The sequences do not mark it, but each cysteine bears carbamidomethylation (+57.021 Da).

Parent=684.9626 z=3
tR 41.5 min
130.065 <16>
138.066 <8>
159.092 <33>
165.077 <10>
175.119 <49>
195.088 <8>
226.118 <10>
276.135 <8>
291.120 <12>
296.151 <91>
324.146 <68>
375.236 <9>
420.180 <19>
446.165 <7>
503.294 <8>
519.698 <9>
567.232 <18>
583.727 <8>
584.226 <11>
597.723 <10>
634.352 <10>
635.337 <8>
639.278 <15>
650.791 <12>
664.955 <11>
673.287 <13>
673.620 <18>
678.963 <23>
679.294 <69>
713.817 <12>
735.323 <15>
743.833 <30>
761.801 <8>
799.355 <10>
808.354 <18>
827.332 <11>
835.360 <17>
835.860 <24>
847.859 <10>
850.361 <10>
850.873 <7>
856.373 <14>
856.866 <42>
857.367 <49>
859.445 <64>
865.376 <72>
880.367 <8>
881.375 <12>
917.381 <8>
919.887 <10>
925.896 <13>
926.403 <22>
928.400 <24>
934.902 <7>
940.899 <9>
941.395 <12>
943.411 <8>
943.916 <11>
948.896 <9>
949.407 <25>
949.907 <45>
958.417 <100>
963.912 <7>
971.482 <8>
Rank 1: not identified
Precursor neutral mass: 2051.866 Da

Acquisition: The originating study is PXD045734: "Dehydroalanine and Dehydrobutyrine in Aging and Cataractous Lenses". The specimen is from Homo sapiens. Sample conditions: material: lens fiber cells; extract: urea-insoluble fraction. The peptides result from digestion with trypsin. Setup: Q Exactive, HCD.